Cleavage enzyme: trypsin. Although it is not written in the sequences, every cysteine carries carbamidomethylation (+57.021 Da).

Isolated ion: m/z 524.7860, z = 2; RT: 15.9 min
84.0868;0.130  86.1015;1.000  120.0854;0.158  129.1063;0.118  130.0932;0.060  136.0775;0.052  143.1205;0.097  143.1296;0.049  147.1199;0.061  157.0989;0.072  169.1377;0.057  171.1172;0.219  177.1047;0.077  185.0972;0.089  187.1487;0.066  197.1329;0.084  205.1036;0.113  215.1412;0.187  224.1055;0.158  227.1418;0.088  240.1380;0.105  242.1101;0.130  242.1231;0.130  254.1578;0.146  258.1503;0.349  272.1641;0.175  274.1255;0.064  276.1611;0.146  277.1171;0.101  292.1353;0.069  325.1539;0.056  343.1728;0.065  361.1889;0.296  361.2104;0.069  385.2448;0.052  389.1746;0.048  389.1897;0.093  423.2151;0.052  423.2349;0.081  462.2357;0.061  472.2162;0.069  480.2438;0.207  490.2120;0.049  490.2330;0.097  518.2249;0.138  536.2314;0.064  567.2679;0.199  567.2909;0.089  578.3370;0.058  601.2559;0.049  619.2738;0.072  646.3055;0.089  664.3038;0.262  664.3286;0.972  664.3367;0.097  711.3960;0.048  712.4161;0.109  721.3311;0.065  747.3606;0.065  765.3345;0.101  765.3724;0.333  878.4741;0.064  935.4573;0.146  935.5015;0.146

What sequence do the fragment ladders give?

For the precursor at m/z 524.7860 in charge state 2+, the neutral mass is 1047.557 Da.

y series, read from the C-terminus, starting from water plus a proton (19.018):
y2 276.1611: +257.1433 = a gap consistent with E + K, or R + T
y3 423.2151: +147.0540 = F
y4 480.2438: +57.0287 = G
y5 567.2679: +87.0241 = S
y6 664.3286: +97.0607 = P
y7 765.3724: +101.0438 = T
y8 878.4741: +113.1017 = L/I
y9 935.5015: +57.0274 = G
MH+ exceeds the last y ion by 113.06, corresponding to L/I

b ladder, read from the N-terminal end, beginning with a proton (1.007):
b2 171.1172: +170.1099 = a gap consistent with A + V, or G + L/I
b4 385.2448: +214.1276 = a gap consistent with L/I + T

What the steps support is LGLTPSGF[gap 257.1433]; they leave the rest open. Each L may be isoleucine.

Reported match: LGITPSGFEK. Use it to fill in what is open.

- EK: calculated 257.138, observed 257.1433
Calculated mass 1047.560 Da; observed 1047.557 Da.

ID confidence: confident, 99%
Fragment ions:
m/z 276.1611: y2
m/z 423.2151: y3
m/z 480.2438: y4
m/z 567.2679: y5
m/z 664.3286: y6
m/z 765.3724: y7
m/z 878.4741: y8
m/z 935.5015: y9
m/z 171.1172: b2
m/z 385.2448: b4
m/z 258.1503: y2-18
m/z 462.2357: y4-18
m/z 646.3055: y6-18
m/z 747.3606: y7-18
m/z 143.1205: a2
m/z 224.1055: int PSG-18
m/z 242.1101: int PSG
m/z 272.1641: int GIT
m/z 518.2249: int PSGFE